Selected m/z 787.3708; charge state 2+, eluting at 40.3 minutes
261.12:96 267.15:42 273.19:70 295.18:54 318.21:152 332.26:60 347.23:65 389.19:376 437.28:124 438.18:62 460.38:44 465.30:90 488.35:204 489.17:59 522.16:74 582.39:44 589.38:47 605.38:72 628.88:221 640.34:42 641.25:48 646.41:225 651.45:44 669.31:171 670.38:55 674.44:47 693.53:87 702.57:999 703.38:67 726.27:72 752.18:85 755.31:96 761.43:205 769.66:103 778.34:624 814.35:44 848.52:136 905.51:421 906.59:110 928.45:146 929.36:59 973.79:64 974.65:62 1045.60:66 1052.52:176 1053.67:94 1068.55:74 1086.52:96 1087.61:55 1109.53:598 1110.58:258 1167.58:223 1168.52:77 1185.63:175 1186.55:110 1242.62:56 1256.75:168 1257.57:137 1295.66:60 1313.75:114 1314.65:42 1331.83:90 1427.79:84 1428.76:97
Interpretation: AVFFGM(ox)GSDGTVGANK (0.99)
Modifications: oxidation on M6
Calculated mass: 1572.7242 Da
Explained intensity: 85%
Bond coverage: 15 of 15
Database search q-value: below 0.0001
Fragment ions: 261.12: y2, 318.21: b3, 332.26: y3, 389.19: y4, 437.28: a4, 465.30: b4, 488.35: y5, 489.17: y5 isotope, 589.38: y6, 628.88: y13++, 646.41: y7, 651.45: b6-H2O, 669.31: b6, 670.38: b6 isotope, 693.53: y14-H2O++, 702.57: y14++, 726.27: b7, 752.18: y15++, 761.43: y8, 778.34: prec-H2O++, 848.52: y9, 905.51: y10, 906.59: y10 isotope, 928.45: b9, 929.36: b9 isotope, 1052.52: y11, 1053.67: y11 isotope, 1068.55: b11-H2O, 1086.52: b11, 1087.61: b11 isotope, 1109.53: y12, 1110.58: y12 isotope, 1167.58: b12-H2O, 1168.52: b12-H2O isotope, 1185.63: b12, 1186.55: b12 isotope, 1242.62: b13, 1256.75: y13, 1257.57: y13 isotope, 1295.66: b14-H2O, 1313.75: b14, 1314.65: b14 isotope, 1427.79: b15

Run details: Sample origin: Cutibacterium granulosum DSM 20700. The digestion used trypsin. The spectra come from Orbitrap Fusion Lumos, and fragmentation was by CID. The fragment scans are low resolution (about ±0.5 m/z).